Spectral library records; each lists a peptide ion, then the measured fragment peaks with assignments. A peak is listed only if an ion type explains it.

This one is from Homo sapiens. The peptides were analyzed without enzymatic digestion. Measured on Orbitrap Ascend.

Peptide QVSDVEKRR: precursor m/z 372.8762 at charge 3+
175.119(9) y1
187.108(1) int. VS
203.066(1) int. SD
210.124(2) b2-18
211.108(1) b2-17
314.197(1) y2-17
412.183(8) b4-18
436.242(3) y7-18^2
436.735(5) y7-17^2
442.289(6) y3-17
459.316(23) y3
471.756(1) b8^2
511.251(1) b5-18
571.332(4) y4-17
588.358(4) y4
640.294(2) b6-18
670.401(7) y5-17
687.426(52) y5
785.429(3) y6-17
802.453(17) y6
889.485(100) y7
988.554(10) y8
Assignment confidence: firm, 99%

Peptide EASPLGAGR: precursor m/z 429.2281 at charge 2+
173.092(9) a2
175.119(11) y1
183.077(5) b2-18
201.087(7) b2
232.141(8) y2
303.178(5) y3
320.183(4) y7-18^2
329.188(11) y7^2
360.199(53) y4
473.283(25) y5
570.337(100) y6
657.368(21) y7
Assignment confidence: firm, 99%